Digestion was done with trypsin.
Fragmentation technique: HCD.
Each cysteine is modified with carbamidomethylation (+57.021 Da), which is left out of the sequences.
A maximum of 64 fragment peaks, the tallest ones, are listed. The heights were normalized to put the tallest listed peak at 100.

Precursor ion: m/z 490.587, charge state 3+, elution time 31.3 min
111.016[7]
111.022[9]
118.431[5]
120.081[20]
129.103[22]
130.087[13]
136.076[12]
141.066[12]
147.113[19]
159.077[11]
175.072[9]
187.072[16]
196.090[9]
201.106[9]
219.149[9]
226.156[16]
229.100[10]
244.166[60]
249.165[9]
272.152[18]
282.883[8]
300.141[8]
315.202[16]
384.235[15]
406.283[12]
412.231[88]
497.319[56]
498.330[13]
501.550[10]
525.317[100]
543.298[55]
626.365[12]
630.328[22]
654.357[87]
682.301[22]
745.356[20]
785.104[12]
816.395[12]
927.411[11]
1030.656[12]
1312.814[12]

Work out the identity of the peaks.
147.113 -> y1 +K, 244.166 -> y2 +P, 315.202 -> y3 +A, 543.298 -> y5 +PM, 272.152 -> y5^2, 630.328 -> y6 +S, 745.356 -> y7 +D, 816.395 -> y8 +A, 412.231 -> b4, 525.317 -> b5 +L, 654.357 -> b6 +E, 129.103 -> y1-H2O, 130.087 -> y1-NH3, 226.156 -> y2-H2O, 384.235 -> a4, 497.319 -> a5, 626.365 -> a6, 141.066 -> internal SA-H2O, 159.077 -> internal SA, 187.072 -> internal AD, 201.106 -> internal PM-CO, 229.100 -> internal PM, 300.141 -> internal PMA

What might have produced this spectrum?
RPSALEADSPMAPK [high, 99%]

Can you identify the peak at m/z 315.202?
m/z 315.202 is labelled y3, which refers to the last 3 residues (APK), charge 1+.

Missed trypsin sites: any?
Count: 0.

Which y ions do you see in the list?
y1, y2, y3, y5, y6, y7 and y8.